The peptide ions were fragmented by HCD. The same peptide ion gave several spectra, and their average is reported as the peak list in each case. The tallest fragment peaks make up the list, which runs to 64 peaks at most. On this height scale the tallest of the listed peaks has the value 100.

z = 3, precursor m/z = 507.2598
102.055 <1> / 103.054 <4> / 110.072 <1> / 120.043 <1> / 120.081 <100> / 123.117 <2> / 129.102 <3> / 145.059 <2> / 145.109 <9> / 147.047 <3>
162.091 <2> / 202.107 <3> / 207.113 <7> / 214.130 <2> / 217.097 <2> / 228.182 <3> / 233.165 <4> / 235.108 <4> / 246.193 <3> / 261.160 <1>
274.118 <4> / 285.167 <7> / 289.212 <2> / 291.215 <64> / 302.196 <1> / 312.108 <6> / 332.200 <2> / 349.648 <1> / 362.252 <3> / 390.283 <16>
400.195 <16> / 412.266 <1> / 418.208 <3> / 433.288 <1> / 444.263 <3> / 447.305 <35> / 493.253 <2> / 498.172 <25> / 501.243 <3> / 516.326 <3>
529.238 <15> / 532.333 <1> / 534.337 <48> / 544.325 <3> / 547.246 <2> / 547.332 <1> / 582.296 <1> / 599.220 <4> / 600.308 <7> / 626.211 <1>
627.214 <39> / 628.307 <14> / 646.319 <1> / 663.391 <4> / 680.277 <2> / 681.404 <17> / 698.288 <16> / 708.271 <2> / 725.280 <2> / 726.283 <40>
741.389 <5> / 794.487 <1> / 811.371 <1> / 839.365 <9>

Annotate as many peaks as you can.
  102.055 imm E
  120.081 imm F
  145.059 int SG
  145.109 cleaved tag
  207.113 int FS-CO
  217.097 int FS-H2O
  233.165 int LF-CO
  235.108 int FS
  261.160 int LF
  285.167 b2-H3PO4
  291.215 y1
  312.108 b1
  332.200 y5-H2O^2
  390.283 y2
  400.195 b3-H3PO4
  447.305 y3
  498.172 b3
  516.326 y4-H2O
  529.238 b4-H3PO4
  534.337 y4
  599.220 a4
  627.214 b4
  628.307 b5-H3PO4
  663.391 y5-H2O
  681.404 y5
  698.288 a5
  708.271 b5-H2O
  726.283 b5
  741.389 b6-H3PO4
  794.487 y6
  811.371 a6
  839.365 b6

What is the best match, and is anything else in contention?
[iTRAQ4plex]-S[Phospho]ADEVLFSGVK[iTRAQ4plex]
Confidence: 0.99

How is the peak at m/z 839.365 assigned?
The peak at m/z 839.365 is b6: the first 6 residues (SADEVL), charge 1+.